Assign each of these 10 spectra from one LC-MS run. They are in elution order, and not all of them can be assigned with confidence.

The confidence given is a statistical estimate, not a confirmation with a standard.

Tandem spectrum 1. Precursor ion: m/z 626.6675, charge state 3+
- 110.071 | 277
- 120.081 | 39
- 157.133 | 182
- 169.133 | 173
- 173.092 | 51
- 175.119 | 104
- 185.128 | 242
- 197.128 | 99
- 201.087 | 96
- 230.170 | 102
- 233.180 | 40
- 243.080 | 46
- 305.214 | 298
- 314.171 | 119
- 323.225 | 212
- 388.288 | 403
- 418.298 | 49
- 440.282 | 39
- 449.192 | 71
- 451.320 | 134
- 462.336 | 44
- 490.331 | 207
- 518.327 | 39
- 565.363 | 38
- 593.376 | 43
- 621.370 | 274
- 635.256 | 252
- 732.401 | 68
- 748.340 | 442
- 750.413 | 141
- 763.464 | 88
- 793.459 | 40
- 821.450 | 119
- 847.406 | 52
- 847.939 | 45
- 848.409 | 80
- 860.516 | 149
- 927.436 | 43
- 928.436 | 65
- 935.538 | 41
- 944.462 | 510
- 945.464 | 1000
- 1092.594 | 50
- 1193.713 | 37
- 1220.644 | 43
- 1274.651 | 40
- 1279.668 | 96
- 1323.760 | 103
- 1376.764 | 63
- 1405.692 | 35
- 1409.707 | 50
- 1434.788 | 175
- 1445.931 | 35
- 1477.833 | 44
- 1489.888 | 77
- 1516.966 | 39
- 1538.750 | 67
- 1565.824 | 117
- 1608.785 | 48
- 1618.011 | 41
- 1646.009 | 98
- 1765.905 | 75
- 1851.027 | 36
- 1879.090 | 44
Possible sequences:
- IAEMGK(tmtpro)PVLGENC(cam)R, very high
Mass error: -0.9 ppm
Explained intensity: 35%
Measured neutral mass: 1876.981 Da
Order not shown by the fragments: I1-A2, M4-G5, G10-E11, N12-C13
Peak identities:
- 157.13: a2
- 175.12: y1
- 185.13: b2
- 305.21: cleaved tag
- 314.17: b3
- 449.19: y3
- 621.37: int. MGK(tmtpro)
- 635.26: y5
- 748.34: y6
- 750.41: int. EMGK(tmtpro)
- 847.41: y7
- 927.44: y8-NH3
- 944.46: y8
- 1376.76: y9

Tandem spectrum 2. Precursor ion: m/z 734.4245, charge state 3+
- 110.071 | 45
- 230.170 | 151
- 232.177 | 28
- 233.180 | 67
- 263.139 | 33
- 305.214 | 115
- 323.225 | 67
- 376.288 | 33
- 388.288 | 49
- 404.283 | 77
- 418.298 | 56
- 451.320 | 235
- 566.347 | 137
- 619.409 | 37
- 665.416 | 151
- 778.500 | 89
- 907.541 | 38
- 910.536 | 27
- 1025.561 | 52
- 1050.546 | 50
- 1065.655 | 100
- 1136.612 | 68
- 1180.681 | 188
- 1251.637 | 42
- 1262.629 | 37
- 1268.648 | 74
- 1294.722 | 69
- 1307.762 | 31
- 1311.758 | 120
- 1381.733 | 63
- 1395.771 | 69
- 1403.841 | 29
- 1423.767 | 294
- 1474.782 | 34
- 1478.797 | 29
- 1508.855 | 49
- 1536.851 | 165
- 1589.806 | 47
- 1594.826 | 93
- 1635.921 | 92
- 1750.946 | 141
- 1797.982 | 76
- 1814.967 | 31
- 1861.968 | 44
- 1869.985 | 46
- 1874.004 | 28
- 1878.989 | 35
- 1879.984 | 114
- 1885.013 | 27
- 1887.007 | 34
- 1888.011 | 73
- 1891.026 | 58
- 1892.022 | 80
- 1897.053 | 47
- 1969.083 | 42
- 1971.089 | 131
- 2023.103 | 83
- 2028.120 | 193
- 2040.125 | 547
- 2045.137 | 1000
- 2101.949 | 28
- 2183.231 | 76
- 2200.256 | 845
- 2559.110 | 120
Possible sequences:
- (tmtpro)-VNK(tmtpro)DN(deam)NEIVDK(tmtpro), high
Mass error: -0.2 ppm
Explained intensity: 31%
Measured neutral mass: 2200.252 Da
Order not shown by the fragments: N2-K3
Peak identities:
- 305.21: cleaved tag
- 376.29: a1
- 404.28: b1
- 451.32: y1
- 566.35: y2
- 665.42: y3
- 778.50: y4
- 907.54: y5
- 1065.66: b4
- 1136.61: y7
- 1180.68: b5
- 1251.64: y8
- 1294.72: b6
- 1395.77: a7
- 1423.77: b7
- 1508.86: a8
- 1536.85: b8
- 1635.92: b9
- 1750.95: b10
- 1797.98: y10

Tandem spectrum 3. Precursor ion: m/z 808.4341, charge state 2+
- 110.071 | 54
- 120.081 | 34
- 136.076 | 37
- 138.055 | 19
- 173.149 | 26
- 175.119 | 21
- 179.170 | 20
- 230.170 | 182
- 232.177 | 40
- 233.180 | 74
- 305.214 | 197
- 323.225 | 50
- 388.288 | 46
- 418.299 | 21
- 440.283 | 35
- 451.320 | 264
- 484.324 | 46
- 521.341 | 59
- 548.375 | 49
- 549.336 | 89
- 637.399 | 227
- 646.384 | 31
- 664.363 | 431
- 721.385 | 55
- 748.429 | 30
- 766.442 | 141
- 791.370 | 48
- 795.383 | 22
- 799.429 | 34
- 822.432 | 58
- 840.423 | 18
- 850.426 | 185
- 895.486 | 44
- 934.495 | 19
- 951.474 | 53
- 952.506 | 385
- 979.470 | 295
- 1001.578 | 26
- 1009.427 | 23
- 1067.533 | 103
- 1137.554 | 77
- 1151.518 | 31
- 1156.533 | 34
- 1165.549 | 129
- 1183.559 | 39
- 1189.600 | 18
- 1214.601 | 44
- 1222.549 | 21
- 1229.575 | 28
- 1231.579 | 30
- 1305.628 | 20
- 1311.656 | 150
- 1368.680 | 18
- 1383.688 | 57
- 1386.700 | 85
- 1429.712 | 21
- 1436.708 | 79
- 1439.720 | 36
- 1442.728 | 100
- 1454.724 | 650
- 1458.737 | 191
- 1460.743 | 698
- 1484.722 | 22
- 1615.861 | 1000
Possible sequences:
- (tmtpro)-PFDGEEWK(tmtpro), very high
Mass error: -0.2 ppm
Explained intensity: 55%
Measured neutral mass: 1614.854 Da
Order not shown by the fragments: none
Peak identities:
- 120.08: imm. F
- 305.21: cleaved tag
- 451.32: y1
- 521.34: a2
- 549.34: b2
- 637.40: y2
- 664.36: b3
- 721.39: b4
- 748.43: y3-H2O
- 766.44: y3
- 799.43: p-H2O 2+
- 822.43: a5
- 850.43: b5
- 895.49: y4
- 934.50: y5-H2O
- 951.47: a6
- 952.51: y5
- 979.47: b6
- 1067.53: y6
- 1137.55: a7
- 1165.55: b7
- 1214.60: y7
- 1615.86: p

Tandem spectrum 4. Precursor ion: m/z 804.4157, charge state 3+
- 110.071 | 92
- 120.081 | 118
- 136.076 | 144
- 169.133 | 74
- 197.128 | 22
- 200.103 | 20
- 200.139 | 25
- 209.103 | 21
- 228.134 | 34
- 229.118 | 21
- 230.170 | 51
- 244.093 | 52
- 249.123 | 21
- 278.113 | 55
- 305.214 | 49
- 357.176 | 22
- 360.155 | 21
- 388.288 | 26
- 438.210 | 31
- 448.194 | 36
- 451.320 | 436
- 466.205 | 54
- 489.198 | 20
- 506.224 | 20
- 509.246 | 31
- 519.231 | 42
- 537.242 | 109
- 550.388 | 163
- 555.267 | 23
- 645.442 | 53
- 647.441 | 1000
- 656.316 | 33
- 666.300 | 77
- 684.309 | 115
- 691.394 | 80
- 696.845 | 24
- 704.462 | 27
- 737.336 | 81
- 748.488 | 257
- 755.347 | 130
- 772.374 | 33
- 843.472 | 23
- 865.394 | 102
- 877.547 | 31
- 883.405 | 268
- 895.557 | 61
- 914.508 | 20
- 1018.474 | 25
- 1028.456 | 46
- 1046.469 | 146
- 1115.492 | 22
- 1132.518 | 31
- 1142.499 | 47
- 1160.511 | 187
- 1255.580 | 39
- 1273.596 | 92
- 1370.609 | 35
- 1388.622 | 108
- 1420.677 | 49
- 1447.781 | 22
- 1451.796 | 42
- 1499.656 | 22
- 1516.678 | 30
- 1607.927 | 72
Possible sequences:
- EGAAHAFAQYNLDQFTPVK(tmtpro), very high
Mass error: +0.4 ppm
Explained intensity: 88%
Measured neutral mass: 2410.225 Da
Order not shown by the fragments: E1-H5
Peak identities:
- 110.07: imm. H
- 120.08: imm. F
- 136.08: imm. Y
- 169.13: int. PV-CO
- 197.13: int. PV
- 200.10: int. AQ
- 200.14: int. NL-CO
- 209.10: int. AH
- 228.13: int. NL
- 229.12: int. LD
- 244.09: int. DQ
- 249.12: int. FT
- 278.11: int. YN
- 305.21: cleaved tag
- 357.18: int. LDQ
- 438.21: a5
- 448.19: b5-H2O
- 451.32: y1
- 466.21: b5
- 506.22: int. YNLD
- 509.25: a6
- 519.23: b6-H2O
- 537.24: b6
- 550.39: y2
- 647.44: y3
- 656.32: a7
- 666.30: b7-H2O
- 684.31: b7
- 737.34: b8-H2O
- 748.49: y4
- 755.35: b8
- 865.39: b9-H2O
- 877.55: y5-H2O
- 883.41: b9
- 895.56: y5
- 1018.47: a10
- 1028.46: b10-H2O
- 1046.47: b10
- 1132.52: a11
- 1142.50: b11-H2O
- 1160.51: b11
- 1255.58: b12-H2O
- 1273.60: b12
- 1370.61: b13-H2O
- 1388.62: b13
- 1499.66: b14-NH3
- 1516.68: b14

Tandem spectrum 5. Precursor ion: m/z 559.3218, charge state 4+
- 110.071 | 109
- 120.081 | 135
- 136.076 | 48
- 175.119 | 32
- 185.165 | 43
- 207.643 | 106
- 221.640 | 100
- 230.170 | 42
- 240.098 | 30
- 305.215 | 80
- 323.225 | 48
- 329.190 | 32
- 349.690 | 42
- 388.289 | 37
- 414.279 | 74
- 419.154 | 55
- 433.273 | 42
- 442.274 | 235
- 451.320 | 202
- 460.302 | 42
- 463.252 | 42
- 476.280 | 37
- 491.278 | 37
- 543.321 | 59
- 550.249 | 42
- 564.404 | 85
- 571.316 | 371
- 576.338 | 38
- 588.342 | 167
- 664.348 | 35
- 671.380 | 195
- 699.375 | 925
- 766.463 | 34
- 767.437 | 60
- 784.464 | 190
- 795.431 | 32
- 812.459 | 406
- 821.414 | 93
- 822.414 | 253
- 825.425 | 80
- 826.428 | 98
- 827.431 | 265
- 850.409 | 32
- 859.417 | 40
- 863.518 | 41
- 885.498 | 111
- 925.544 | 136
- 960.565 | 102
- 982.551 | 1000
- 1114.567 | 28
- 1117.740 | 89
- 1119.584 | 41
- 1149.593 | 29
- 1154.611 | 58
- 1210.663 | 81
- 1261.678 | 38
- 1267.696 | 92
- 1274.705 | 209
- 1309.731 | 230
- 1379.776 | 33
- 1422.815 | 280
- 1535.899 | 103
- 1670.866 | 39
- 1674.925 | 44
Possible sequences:
- (tmtpro)-HEQILVLDPPSDLK(tmtpro) with a sodium ion in place of a proton (+21.982 Da) (unlocalised), high
Measured neutral mass: 2233.258 Da
Peak identities:
- 110.07: imm. H
- 221.64: b1 2+
- 305.22: cleaved tag
- 414.28: a1
- 419.15: int. D(na)PPS
- 442.27: b1
- 451.32: y1
- 463.25: int. LVLD(na)
- 543.32: a2
- 564.40: y2
- 571.32: b2
- 671.38: a3
- 699.38: b3
- 766.46: y4
- 784.46: a4
- 795.43: b4-NH3
- 812.46: b4
- 827.43: b12-NH3 2+
- 863.52: y5
- 925.54: b5
- 960.57: y6
- 1210.66: y8
- 1274.71: b8
- 1309.73: y9
- 1422.82: y10
- 1535.90: y11
- 1670.87: b12

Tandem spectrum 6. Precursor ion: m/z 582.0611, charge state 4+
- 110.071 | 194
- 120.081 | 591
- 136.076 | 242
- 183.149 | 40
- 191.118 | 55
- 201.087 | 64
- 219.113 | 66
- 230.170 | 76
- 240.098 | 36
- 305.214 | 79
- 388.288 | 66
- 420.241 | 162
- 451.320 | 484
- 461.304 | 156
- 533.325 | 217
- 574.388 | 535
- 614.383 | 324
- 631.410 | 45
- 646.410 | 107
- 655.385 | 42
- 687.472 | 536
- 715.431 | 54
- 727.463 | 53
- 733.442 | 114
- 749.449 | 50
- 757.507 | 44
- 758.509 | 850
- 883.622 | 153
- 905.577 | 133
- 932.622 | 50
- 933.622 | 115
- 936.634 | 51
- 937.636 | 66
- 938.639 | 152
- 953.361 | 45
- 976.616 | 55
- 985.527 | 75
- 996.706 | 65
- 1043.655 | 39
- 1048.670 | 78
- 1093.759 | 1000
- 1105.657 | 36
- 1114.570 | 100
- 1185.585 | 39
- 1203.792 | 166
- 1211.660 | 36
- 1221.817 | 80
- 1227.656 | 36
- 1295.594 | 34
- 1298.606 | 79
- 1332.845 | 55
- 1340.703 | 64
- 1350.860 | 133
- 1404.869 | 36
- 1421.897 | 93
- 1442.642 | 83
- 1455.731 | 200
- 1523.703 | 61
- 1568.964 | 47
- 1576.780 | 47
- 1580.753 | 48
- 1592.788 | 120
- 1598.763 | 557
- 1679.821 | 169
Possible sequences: no peptide assigned
Measured neutral mass: 2324.215 Da

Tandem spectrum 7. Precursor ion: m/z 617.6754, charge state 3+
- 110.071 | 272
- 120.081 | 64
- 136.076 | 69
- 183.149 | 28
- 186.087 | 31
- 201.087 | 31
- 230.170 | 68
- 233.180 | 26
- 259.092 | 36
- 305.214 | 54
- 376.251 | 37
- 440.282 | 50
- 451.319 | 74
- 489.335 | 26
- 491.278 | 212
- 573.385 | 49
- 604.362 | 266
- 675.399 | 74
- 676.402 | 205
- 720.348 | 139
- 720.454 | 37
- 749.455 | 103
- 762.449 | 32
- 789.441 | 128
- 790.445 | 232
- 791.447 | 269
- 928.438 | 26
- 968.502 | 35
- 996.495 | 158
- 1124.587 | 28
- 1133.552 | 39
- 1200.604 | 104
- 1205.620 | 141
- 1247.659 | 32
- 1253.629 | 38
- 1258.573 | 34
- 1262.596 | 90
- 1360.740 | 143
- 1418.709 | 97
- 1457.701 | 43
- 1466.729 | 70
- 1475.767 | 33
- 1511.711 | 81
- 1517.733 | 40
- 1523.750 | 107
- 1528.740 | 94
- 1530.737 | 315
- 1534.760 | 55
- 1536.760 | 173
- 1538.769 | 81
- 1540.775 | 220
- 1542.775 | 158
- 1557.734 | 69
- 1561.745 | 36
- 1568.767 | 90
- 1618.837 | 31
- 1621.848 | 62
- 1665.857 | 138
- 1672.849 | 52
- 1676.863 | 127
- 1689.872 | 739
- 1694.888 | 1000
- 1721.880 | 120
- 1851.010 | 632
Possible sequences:
- (tmtpro)-ADIANLAEEFK(tmtpro) plus a sodium ion in place of a proton (+21.982 Da), site not determined, low
Measured neutral mass: 1850.004 Da
Peak identities:
- 120.08: imm. F
- 305.21: cleaved tag
- 376.25: b1
- 451.32: y1
- 491.28: b2
- 604.36: b3
- 675.40: b4
- 789.44: b5
- 1124.59: b8
- 1247.66: y8
- 1253.63: b9
- 1360.74: y9
- 1475.77: y10
- 1851.01: p

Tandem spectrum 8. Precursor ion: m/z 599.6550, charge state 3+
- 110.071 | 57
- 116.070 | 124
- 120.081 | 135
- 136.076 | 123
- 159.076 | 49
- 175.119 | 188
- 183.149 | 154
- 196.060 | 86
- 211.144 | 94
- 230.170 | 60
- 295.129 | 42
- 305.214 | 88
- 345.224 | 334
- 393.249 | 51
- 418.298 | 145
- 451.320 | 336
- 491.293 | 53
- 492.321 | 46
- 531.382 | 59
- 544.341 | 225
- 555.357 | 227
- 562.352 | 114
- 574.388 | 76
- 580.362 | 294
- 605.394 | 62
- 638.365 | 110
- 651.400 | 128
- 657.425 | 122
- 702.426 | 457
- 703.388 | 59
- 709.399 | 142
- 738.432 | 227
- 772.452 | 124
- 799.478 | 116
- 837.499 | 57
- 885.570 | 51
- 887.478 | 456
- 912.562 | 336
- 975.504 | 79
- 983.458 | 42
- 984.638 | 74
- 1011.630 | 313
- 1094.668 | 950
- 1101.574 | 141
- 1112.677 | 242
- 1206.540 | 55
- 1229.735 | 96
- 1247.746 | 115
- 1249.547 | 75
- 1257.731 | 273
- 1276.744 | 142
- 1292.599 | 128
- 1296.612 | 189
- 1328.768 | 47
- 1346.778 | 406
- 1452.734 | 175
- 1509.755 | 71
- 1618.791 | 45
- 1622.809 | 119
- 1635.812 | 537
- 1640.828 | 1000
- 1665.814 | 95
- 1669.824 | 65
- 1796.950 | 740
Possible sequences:
- (tmtpro)-LLPGEEC(cam)VLDGLR plus a sodium ion in place of a proton (+21.982 Da), site not determined, low
Measured neutral mass: 1795.943 Da
Peak identities:
- 175.12: y1
- 305.21: cleaved tag
- 345.22: y3
- 418.30: b1
- 531.38: b2
- 983.46: y8
- 1249.55: y11-NH3
- 1452.73: b10
- 1509.76: b11
- 1796.95: p

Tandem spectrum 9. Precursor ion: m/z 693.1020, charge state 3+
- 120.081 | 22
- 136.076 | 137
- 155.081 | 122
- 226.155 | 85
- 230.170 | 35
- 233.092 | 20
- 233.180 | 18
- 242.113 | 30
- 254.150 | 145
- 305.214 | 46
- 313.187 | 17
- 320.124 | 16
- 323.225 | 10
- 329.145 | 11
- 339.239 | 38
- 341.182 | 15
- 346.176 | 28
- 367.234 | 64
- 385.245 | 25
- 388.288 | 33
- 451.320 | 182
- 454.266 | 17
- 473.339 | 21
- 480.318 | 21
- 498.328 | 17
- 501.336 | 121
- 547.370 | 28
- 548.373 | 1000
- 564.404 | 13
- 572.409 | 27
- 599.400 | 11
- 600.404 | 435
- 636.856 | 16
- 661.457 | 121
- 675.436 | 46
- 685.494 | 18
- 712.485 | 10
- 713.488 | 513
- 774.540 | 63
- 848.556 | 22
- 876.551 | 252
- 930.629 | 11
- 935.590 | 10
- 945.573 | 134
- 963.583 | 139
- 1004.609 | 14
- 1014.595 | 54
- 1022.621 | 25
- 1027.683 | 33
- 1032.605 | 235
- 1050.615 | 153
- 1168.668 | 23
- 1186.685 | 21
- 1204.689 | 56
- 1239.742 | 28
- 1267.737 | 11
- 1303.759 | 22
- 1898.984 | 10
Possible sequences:
- (tmtpro)-PVVIYSSPGVLLPK(tmtpro), very high
Mass error: -0.1 ppm
Explained intensity: 87%
Measured neutral mass: 2076.284 Da
Order not shown by the fragments: P1-V2
Peak identities:
- 136.08: imm. Y
- 155.08: int. PG
- 242.11: int. SPG
- 254.15: int. PGV
- 305.21: cleaved tag
- 329.15: int. SSPG
- 341.18: int. SPGV
- 367.23: int. PGVL
- 451.32: y1
- 473.34: a2
- 480.32: int. PGVLL
- 501.34: b2
- 548.37: y2
- 572.41: a3
- 600.40: b3
- 661.46: y3
- 685.49: a4
- 713.49: b4
- 774.54: y4
- 848.56: a5
- 876.55: b5
- 930.63: y6
- 935.59: a6
- 945.57: b6-H2O
- 963.58: b6
- 1022.62: a7
- 1027.68: y7
- 1032.61: b7-H2O
- 1050.62: b7
- 1186.69: b9-H2O
- 1204.69: b9
- 1303.76: b10

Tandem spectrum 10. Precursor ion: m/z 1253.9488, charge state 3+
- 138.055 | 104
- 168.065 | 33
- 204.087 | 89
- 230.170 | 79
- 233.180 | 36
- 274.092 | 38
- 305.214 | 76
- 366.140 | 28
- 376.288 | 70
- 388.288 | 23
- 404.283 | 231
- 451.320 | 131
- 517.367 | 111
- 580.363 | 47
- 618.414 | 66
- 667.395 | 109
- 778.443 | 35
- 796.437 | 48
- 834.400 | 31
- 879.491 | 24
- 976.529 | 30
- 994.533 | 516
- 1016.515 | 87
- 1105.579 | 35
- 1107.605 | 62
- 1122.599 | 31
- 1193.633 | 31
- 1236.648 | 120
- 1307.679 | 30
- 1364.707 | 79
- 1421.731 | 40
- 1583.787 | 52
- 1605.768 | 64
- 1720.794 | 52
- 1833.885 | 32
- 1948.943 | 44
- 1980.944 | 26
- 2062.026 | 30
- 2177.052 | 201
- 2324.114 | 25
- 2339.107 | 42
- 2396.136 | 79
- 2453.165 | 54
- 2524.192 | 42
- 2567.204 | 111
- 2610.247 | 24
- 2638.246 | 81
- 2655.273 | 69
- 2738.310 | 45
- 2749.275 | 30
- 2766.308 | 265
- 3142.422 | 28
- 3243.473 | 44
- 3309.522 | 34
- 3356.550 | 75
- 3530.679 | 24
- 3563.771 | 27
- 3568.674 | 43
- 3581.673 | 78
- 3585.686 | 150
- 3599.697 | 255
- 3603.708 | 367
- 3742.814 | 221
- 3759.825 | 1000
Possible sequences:
- (tmtpro)-VLTC(cam)TDLEQGPNFFLDFENAQPTESEK(tmtpro) + a sodium ion in place of a proton (+21.982 Da) (site open), high
Measured neutral mass: 3758.825 Da
Peak identities:
- 305.21: cleaved tag
- 376.29: a1
- 404.28: b1
- 451.32: y1
- 517.37: b2
- 580.36: y2
- 618.41: b3
- 667.40: y3
- 778.44: b4
- 796.44: y4
- 879.49: b5
- 976.53: y6-H2O
- 1105.58: y7-NH3
- 1107.61: b7
- 1122.60: y7
- 1193.63: y8
- 1236.65: b8
- 1307.68: y9
- 1364.71: b9
- 1421.73: b10
- 1583.79: y11
- 1720.79: y12
- 1833.89: y13
- 1980.94: y14
- 2177.05: b16
- 2324.11: b17
- 2339.11: y17
- 2396.14: y18
- 2453.17: b18
- 2524.19: y19
- 2567.20: b19
- 2610.25: a20
- 2638.25: b20
- 2738.31: a21
- 2749.28: b21-NH3
- 2766.31: b21
- 3142.42: y24
- 3243.47: y25
- 3309.52: b26
- 3356.55: y26
- 3759.83: p

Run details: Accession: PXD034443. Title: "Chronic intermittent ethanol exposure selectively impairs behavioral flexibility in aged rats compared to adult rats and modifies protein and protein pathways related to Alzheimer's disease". The sample was taken from Rattus norvegicus. Sample conditions: material: hippocampus; time: young adult (8 weeks old at start); tmt mix: ethanol gavage and water gavage rats; fraction: 23. Protease for the digest: trypsin. Spectra from Q Exactive HF.